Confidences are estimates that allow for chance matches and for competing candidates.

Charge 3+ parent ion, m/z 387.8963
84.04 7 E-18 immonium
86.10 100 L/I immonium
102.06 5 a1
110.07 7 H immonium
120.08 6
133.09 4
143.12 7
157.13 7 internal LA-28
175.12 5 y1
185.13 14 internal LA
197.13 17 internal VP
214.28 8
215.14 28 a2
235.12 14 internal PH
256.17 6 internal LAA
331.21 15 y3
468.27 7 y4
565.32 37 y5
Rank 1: ELLAAVPHVGR
How sure: fairly confident
Next best: none close
Bonds covered: 4 of 10
Protein: ABC transporter ATP-binding protein (MTE01_19290, A0A4Y3QL68)
Residues: 261-271
Measured neutral mass: 1160.667 Da

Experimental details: The sample under study is from Microbacterium sp. LEw-1055. Sample details: strain: Viu22. enzyme=trypsin. Instrument | Q Exactive HF.